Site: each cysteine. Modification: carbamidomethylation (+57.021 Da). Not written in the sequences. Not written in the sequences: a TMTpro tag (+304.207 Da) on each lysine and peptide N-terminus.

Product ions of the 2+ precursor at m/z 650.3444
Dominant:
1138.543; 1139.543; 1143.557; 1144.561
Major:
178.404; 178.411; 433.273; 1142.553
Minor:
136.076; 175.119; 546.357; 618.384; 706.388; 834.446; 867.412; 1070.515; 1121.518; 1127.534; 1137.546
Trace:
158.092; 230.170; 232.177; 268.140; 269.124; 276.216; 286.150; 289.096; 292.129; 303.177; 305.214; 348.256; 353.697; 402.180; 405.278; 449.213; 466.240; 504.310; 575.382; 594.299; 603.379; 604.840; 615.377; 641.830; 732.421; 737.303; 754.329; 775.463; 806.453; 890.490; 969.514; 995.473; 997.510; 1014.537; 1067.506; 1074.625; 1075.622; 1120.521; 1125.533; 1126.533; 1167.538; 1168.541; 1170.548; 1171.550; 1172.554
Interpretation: QLCQYQR
Estimated confidence: almost certain
Modified residues: only the fixed ones
Elemental formula: C49[13C]7H91N15[15N]2O16S
Theoretical neutral mass: 1298.6726 Da
Error: +1.3 ppm
Backbone bonds with an ion: 6 of 6
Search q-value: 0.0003
Protein's organism: Homo sapiens
Observed mass: 1298.674 Da
Order not fixed by the main ion series: none
Peak labels: 175.119 is y1+ | 303.177 is y2+ | 466.240 is y3+ | 594.299 is y4+ | 754.329 is y5+ | 867.412 is y6+ | 433.273 is b1+ | 546.357 is b2+ | 706.388 is b3+ | 834.446 is b4+ | 997.510 is b5+ | 158.092 is y1-NH3+ | 286.150 is y2-NH3+ | 449.213 is y3-NH3+ | 737.303 is y5-NH3+ | 405.278 is a1+ | 806.453 is a4+ | 969.514 is a5+ | 641.830 is precursor-NH3++ | 402.180 is internal-LCQ | 136.076 is Y immonium | 305.214 is intact tag

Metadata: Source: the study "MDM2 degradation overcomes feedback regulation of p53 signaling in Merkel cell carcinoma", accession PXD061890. organism=Homo sapiens. Proteins were proteolysed with trypsin. The mass spectrometer used was Orbitrap Fusion Lumos, with HCD as the fragmentation method.